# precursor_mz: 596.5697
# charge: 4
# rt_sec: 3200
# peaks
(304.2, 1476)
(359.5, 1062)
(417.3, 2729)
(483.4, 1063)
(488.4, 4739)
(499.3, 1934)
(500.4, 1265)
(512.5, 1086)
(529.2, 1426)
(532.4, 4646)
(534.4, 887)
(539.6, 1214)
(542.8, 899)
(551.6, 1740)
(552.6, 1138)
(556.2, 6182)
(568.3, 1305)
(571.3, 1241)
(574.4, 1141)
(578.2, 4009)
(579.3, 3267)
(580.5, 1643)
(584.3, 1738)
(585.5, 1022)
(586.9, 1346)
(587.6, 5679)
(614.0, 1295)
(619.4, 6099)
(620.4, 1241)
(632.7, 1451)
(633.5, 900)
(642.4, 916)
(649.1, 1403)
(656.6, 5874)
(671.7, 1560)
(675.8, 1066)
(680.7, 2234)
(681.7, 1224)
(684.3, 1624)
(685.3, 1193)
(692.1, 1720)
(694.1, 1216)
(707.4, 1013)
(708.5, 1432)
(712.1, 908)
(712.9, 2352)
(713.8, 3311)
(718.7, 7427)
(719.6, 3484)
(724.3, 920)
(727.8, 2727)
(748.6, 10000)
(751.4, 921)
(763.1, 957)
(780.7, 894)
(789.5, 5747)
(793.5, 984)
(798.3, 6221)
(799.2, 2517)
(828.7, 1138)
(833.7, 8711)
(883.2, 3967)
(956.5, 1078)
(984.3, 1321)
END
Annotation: 304.2 (y2+), 417.3 (y3+), 488.4 (y4+), 619.4 (y5+), 789.5 (y7+), 649.1 (b12++), 684.3 (b13++), 712.9 (b14++), 748.6 (b15++), 798.3 (b16++), 833.7 (b17++), 883.2 (b18++), 984.3 (b20++), 499.3 (a5+), 620.4 (y5+ isotope)
Top hit: VINAEQAKIAEEAGAVAVMALER [firm, 99%]
PTMs: none; Formula: C102H175N29O34S; Matched intensity: 38%; Bonds covered: 10 of 22; Source protein: Pyridoxal 5'-phosphate synthase subunit PdxS (pdxS, P37527); Organism: Bacillus subtilis; Peptide ends: one end was not made by the enzyme

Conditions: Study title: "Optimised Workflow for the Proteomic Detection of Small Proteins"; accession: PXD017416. The origin of the sample is Bacillus subtilis subsp. subtilis str. 168. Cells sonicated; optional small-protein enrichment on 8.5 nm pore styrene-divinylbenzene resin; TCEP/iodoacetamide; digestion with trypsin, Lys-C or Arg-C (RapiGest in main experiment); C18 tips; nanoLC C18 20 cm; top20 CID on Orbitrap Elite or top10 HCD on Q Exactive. Sample details: strain: 168 trp+; material: cells (intracellular proteins); extract: Arg-C digest; method: LTQ Orbitrap Elite, CID. Proteolytic enzyme: trypsin. Peptides were fragmented with CID. MS2 resolution: low (0.5 m/z tolerance).